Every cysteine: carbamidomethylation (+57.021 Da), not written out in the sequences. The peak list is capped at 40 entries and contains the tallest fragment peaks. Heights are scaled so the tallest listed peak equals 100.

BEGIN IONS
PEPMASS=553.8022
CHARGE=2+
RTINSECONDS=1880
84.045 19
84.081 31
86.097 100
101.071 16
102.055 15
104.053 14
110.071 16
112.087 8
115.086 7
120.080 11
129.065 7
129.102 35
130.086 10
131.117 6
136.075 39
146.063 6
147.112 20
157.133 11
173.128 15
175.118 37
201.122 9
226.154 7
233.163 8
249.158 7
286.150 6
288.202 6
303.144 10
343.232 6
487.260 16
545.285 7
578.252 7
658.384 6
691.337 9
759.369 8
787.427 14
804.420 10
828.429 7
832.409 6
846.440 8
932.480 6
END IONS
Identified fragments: 175.12 [y(1) +R]; 658.38 [y(5)]; 787.43 [y(6) +E]; 578.25 [b(4)]; 691.34 [b(5) +L]; 804.42 [b(6) +I]; 932.48 [b(7) +Q]; 286.15 [y(2)-NH3]; 303.14 [b(2)-NH3]; 545.29 [parent-NH3^2]; 84.05 [imm. E-H2O]; 86.10 [imm. L/I]; 101.07 [imm. Q]; 102.06 [imm. E]; 112.09 [imm. R-NH3]; 136.08 [imm. Y]
Best candidate: YREELIQR
Confidence: firm
Modified residues: none
Chemical formula: C48H79N15O15
Matched intensity: 53%
Backbone bonds with an ion: 6 of 7

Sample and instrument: Taxonomy: Sparus aurata. Sample conditions: material: skin mucus; treatment: hypoxia. Digestion enzyme: trypsin. Note that the instrument was Q Exactive.